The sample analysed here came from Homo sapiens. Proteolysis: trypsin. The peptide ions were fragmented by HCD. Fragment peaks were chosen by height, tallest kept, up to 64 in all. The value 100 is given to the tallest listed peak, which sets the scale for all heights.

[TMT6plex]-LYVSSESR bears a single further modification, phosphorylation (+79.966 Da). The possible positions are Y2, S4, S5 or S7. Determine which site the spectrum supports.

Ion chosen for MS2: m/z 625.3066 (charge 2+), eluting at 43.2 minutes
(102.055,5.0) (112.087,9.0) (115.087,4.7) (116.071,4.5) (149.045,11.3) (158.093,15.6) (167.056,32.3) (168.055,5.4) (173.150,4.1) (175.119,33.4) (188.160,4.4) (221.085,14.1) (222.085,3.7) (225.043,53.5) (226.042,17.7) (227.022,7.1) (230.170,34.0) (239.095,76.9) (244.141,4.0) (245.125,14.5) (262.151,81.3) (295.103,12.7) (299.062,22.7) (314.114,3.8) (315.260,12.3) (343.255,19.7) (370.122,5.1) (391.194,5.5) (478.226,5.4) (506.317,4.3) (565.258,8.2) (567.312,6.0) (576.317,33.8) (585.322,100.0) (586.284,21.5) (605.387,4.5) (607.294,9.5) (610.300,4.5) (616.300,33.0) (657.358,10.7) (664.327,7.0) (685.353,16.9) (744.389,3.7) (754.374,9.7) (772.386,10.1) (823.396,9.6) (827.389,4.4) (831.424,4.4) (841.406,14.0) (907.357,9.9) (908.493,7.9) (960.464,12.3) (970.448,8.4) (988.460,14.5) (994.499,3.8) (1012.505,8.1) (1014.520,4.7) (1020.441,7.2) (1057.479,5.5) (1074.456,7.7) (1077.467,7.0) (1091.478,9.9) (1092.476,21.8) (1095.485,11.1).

Take y5 at 565.258, b2 at 586.284 and b3 at 685.353: this evidence fits Y2 and not S4. Ion(s) b2 at 586.284, b3 at 685.353 and b4 at 772.386: match for Y2, no match for S5. ion(s): y2 at 262.151, b2 at 586.284 and b3 at 685.353 | fits: Y2 | does not fit: S7. Localized to Y2: [TMT6plex]-LY[Phospho]VSSESR.

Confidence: 0.99
Labelled peaks:
ion	m/z
imm E	102.055
imm R-NH3	112.087
y1-NH3	158.093
y1	175.119
cleaved tag	230.170
y2-H2O	244.141
y2-NH3	245.125
y2	262.151
a1	315.260
b1	343.255
y3	391.194
y4	478.226
y5	565.258
precursor-H3PO4++	576.317
b2	586.284
precursor-H2O++	616.300
a3	657.358
y6	664.327
b3	685.353
a4	744.389
b4-H2O	754.374
b4	772.386
b5-H2O	841.406
y7	907.357
a6	960.464
b6-H2O	970.448
b6	988.460
b7-H2O	1057.479